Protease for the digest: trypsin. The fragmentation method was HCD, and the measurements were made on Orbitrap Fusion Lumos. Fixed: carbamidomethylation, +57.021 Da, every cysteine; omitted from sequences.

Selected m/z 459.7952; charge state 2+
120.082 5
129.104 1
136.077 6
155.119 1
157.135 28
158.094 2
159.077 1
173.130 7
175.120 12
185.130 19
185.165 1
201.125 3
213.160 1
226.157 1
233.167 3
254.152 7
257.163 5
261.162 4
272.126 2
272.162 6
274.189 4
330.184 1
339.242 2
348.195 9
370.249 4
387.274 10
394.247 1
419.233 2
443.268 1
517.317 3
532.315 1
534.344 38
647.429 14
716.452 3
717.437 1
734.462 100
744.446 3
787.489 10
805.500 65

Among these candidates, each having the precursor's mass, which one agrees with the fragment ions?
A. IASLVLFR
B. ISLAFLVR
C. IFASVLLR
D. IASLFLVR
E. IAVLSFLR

Selected: D, IASLFLVR. Ion matches (b and y): 7 for A, 7 for B, 4 for C, 10 for D and 4 for E.

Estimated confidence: confident, 99%
Explained peaks: immonium F (120.082); a2 (157.135); y1-NH3 (158.094); int. AS (159.077); int. SL-CO (173.130); y1 (175.120); b2 (185.130); int. LV-CO (185.165); int. SL (201.125); int. LV (213.160); int. LF-CO (233.167); b3-H2O (254.152); y2-NH3 (257.163); int. LF (261.162); b3 (272.162); y2 (274.189); int. SLF-H2O (330.184); int. SLF (348.195); y3-NH3 (370.249); y3 (387.274); y7-H2O^2+ (394.247); int. ASLF (419.233); y4-NH3 (517.317); b5 (532.315); y4 (534.344); y5 (647.429); y6-H2O (716.452); y6-NH3 (717.437); y6 (734.462); y7-H2O (787.489); y7 (805.500)